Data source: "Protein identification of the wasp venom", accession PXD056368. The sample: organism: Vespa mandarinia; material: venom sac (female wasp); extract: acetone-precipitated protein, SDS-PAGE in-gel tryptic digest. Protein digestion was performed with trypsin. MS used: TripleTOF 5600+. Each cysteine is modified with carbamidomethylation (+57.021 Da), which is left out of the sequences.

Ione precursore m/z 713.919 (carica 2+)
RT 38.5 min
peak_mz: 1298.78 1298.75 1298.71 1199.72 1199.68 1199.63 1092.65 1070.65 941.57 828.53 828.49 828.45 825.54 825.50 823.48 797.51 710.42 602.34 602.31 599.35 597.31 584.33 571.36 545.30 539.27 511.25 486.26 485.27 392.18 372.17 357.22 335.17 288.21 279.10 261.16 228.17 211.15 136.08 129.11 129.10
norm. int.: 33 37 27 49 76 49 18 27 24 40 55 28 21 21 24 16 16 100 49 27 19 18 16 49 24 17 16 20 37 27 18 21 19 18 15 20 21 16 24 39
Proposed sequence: KVEEILLGPLGMK
Confidence: 0.99
Close rivals: n/a
Modified residues: none; Intensity explained: 40%; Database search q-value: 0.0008; Residues the ladder does not order: P9-L10, G11-K13
Explained peaks: 228.17 b2; 335.17 y3; 486.26 b4; 545.30 y5; 599.35 b5; 602.34 y6; 797.51 a7; 825.50 b7; 828.49 y8; 941.57 y9; 1092.65 b10; 1199.68 y11; 1298.75 y12